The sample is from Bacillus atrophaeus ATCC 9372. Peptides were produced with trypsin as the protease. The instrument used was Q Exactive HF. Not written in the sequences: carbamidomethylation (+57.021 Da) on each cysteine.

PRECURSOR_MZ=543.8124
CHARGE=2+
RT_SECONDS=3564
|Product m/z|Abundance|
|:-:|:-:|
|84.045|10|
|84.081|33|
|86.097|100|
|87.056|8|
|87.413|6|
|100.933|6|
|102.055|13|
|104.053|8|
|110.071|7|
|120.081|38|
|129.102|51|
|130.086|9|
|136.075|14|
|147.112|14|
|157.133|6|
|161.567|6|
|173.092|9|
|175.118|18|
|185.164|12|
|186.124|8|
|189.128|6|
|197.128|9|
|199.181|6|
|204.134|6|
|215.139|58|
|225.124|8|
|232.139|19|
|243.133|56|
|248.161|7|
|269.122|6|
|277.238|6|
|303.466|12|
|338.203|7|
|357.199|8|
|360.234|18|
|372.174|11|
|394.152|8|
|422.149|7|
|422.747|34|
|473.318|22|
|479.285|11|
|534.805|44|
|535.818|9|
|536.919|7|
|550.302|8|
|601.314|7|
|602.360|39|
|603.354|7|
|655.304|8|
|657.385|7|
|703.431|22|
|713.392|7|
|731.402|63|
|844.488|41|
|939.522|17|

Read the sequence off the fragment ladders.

The precursor has m/z 543.8124 and charge 2+, which gives a neutral mass of 1085.610 Da.

The y ladder begins at 19.018 (water plus a proton) and is read from the C-terminus:
y1 175.118: +156.100 = R
y2 232.139: +57.021 = G
y3 360.234: +128.095 = K
y4 473.318: +113.084 = L/I
y5 602.360: +129.042 = E
y6 731.402: +129.042 = E
y7 844.488: +113.086 = L/I
Remaining mass between the last y ion and MH+: 242.13 = a gap that may be E + L/I, or K + N (this step gives no order)

Result: <242.13>LEELKGR, incomplete where a mass is shown. L is written for L/I.

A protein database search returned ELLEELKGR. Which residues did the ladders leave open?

242.13: EL, 242.127 by calculation
Its calculated mass is 1085.608 Da, and the precursor gives 1085.610.

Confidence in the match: 99%
Assignments:
ion	m/z
imm E-18	84.045
imm K-17	84.081
imm L/I	86.097
a1	102.055
y1	175.118
int(KG)	186.124
a2	215.139
b2-18	225.124
y2	232.139
b2	243.133
b3-18	338.203
y6-18^2	357.199
y3	360.234
int(LEE)	372.174
y7^2	422.747
y4	473.318
y8^2	479.285
prec-18^2	534.805
y5	602.360
y6-18	713.392
y6	731.402
y7	844.488